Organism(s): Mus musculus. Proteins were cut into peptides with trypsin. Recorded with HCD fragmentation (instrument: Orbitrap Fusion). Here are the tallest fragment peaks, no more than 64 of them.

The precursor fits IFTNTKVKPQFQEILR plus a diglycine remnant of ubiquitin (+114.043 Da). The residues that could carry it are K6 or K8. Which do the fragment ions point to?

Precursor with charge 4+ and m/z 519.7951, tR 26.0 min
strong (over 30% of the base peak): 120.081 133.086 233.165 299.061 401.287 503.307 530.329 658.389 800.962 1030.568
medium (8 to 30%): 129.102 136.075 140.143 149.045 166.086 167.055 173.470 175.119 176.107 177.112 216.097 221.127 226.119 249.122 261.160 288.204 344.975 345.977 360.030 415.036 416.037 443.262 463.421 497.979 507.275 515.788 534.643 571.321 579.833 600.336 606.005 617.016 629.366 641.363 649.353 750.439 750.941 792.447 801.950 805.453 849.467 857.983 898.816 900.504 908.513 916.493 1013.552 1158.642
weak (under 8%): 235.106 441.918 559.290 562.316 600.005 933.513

The site is K6: IFTNTK(+114.04)VKPQFQEILR. It is K6, and not K8, that fits y9++ at 579.833 and y10++ at 629.366.

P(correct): 99%
Peak labels: 120.08 is imm. F; 175.12 is y1+; 216.10 is TN internal; 221.13 is FT-CO internal; 226.12 is PQ internal; 233.17 is a2+; 249.12 is FT internal; 261.16 is b2+; 288.20 is y2+; 401.29 is y3+; 443.26 is TK(+114.04)V internal; 507.28 is y8-NH3++; 515.79 is y8++; 530.33 is y4+; 571.32 is y9-NH3++; 579.83 is y9++; 606.01 is y14+++; 629.37 is y10++; 641.36 is y5-NH3+; 658.39 is y5+; 750.44 is y11++; 750.94 is y11++ M+1; 792.45 is y12-NH3++; 800.96 is y12++; 805.45 is y6+; 849.47 is y13-NH3++; 857.98 is y13++; 908.51 is y14++; 916.49 is y7-NH3+; 933.51 is y7+; 1013.55 is y8-NH3+; 1030.57 is y8+